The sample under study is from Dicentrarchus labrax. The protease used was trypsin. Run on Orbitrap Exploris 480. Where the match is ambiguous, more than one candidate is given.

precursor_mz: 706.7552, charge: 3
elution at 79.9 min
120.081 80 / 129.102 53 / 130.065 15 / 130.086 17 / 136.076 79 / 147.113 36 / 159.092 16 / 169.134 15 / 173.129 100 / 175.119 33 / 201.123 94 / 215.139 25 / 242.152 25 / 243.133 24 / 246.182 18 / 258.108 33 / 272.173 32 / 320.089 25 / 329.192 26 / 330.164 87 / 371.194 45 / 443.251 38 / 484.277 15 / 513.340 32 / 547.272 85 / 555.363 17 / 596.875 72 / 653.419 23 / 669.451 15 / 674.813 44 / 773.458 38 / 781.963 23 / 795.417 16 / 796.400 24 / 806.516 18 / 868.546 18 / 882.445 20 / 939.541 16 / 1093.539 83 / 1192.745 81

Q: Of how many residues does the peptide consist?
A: Number of residues: 19.

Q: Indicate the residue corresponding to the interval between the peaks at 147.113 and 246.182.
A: The step is 99.069; valine (V) has residue mass 99.068 and matches it.

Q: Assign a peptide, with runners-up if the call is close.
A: SLELIQELPVQNLKPAVVK
Match confidence: near certain, 99%

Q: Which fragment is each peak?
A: 173.129 y3²⁺ | 201.123 b2 | 330.164 b3 | 1192.745 y11 | 596.875 y11²⁺ | 129.102 y1-H2O | 371.194 internal-IQE | 773.458 y14-NH3²⁺ | 443.251 b4 | 147.113 y1 | 258.108 internal-QE | 513.340 y5 | 215.139 internal-LE-CO | 242.152 internal-IQ | 243.133 internal-LE | 653.419 y12²⁺ | 781.963 y14²⁺ | 246.182 y2 | 130.086 y1-NH3 | 795.417 b7-H2O | 484.277 internal-ELIQ

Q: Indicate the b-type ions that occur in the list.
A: b2, b3 and b4.

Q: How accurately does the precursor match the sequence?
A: Theory gives m/z 706.7559; the error is then -1.0 ppm.

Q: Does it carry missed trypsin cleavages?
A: No, none.